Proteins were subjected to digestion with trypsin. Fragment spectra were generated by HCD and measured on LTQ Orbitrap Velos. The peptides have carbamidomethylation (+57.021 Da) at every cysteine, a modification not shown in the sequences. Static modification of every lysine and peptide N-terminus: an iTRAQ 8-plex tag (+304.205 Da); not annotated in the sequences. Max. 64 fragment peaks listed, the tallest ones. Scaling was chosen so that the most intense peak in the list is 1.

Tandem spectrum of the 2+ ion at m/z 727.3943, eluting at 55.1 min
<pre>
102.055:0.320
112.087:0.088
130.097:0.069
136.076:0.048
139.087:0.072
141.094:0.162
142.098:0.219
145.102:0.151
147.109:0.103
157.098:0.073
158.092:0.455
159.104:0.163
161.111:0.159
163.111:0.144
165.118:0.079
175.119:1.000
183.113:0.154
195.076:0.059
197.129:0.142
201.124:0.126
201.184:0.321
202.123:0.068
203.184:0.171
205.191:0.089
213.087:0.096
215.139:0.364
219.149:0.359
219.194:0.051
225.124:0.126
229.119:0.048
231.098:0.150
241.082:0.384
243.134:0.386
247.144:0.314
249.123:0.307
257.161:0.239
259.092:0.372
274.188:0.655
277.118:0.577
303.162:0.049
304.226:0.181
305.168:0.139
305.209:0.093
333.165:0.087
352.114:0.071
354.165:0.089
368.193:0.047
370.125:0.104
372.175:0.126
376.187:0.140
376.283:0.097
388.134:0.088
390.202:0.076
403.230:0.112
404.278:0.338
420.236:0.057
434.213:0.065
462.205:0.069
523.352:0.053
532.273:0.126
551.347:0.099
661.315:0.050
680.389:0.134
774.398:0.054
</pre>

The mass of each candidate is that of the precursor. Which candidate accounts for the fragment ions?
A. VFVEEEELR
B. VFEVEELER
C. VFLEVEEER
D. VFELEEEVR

Pick D, VFELEEEVR. Matched fragment ions of the b and y series: 3 for A, 5 for B, 4 for C and 9 for D.

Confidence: confident, 99%
Explained peaks:
imm(E)	102.06
imm(R-17)	112.09
y1-17	158.09
y1	175.12
y2-17	257.16
y2	274.19
cleaved tag	305.21
internal-ELE-18	354.17
internal-EEE-18	370.13
internal-ELE	372.18
a1	376.28
internal-EEE	388.13
internal-FEL	390.20
y3	403.23
b1	404.28
a2	523.35
y4	532.27
b2	551.35
y5	661.32
b3	680.39
y6	774.40